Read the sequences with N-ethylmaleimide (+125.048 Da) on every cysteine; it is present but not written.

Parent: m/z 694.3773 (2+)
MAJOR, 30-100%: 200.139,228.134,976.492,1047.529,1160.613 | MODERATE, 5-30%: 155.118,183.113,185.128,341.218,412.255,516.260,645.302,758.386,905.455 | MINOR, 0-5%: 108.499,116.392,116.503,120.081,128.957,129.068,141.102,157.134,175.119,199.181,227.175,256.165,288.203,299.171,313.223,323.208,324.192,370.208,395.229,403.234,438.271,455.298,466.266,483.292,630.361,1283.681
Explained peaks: 175.119 y1 +R | 288.203 y2 +L | 516.260 y3 +C | 645.302 y4 +E | 758.386 y5 +L | 905.455 y6 +F | 976.492 y7 +A | 1047.529 y8 +A | 1160.613 y9 +I | 228.134 b2 +NI | 341.218 b3 +I | 412.255 b4 +A | 483.292 b5 +A | 630.361 b6 +F | 323.208 b3-H2O | 324.192 b3-NH3 | 395.229 b4-NH3 | 466.266 b5-NH3 | 200.139 a2 | 313.223 a3 | 455.298 a5 | 157.134 int(IA-CO) | 185.128 int(IA) | 199.181 int(II-CO) | 227.175 int(II) | 256.165 int(IAA) | 403.234 int(IAAF) | 120.081 immonium F
Assignment: NIIAAFLECLR, probability 0.99
Chemical formula: C63H102N16O17S
Calculated monoisotopic mass: 1386.7330 Da
Mass error: +5.1 ppm
Matched intensity: 92%
Bonds covered: 9 of 10
Taxon: Drosophila melanogaster
Precursor neutral mass: 1386.740 Da
Order not fixed by the main ion series: N1-I2

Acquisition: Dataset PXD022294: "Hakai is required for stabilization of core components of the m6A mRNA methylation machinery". The sample under study is from Drosophila melanogaster. Conditions of this sample: strain: S2R+; material: cells; silac mix: Hakai knockdown (heavy) vs lacZ control knockdown (light), forward. Digested with trypsin. Spectra were recorded on Q Exactive Plus using HCD fragmentation.